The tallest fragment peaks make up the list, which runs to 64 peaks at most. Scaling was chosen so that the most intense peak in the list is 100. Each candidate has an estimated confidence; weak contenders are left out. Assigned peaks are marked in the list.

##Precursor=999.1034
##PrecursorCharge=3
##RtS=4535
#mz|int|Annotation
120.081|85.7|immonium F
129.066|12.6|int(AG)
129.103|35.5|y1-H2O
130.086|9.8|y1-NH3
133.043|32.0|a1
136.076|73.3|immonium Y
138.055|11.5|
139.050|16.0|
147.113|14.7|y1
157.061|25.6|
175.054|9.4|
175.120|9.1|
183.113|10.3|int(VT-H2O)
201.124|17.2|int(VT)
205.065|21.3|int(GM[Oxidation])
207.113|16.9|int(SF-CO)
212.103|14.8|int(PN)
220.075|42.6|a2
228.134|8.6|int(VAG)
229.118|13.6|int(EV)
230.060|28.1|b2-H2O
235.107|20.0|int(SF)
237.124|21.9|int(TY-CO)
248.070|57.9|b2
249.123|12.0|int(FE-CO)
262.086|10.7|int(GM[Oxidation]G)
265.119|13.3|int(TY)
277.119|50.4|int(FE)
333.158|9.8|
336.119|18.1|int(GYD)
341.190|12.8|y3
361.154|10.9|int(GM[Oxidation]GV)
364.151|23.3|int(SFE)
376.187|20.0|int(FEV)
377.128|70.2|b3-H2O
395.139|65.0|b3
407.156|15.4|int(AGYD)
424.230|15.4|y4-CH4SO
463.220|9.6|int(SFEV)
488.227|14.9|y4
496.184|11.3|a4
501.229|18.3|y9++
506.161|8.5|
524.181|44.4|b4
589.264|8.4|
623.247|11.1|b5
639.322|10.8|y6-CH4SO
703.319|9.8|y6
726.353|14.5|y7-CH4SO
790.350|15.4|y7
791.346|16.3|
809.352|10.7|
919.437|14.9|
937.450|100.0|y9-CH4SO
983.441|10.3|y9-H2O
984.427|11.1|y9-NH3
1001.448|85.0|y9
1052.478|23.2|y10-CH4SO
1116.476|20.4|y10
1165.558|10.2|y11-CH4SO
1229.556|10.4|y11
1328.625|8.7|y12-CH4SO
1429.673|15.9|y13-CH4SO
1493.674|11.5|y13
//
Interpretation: C[Carbamidomethyl]SFEVAGYDLGM[Oxidation]GVTYLDPNSSQM[Oxidation]GHK, probability 0.99
Modifications: carbamidomethylation on C1, oxidation on M12 and oxidation on M24 | Chemical formula: C127H191N33O45S3 | Monoisotopic mass: 2994.2834 Da | Precursor mass error: +1.7 ppm | Intensity explained: 91% | Backbone bonds with an ion: 13 of 26 | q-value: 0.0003 | Taxon: Treponema denticola

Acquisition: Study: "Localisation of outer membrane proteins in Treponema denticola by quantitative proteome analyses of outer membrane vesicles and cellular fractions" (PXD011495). Source species: Treponema denticola ATCC 35405. Sample conditions: strain: ATCC 35405. The digest was prepared with trypsin. Acquisition details: instrument Q Exactive, fragmentation HCD.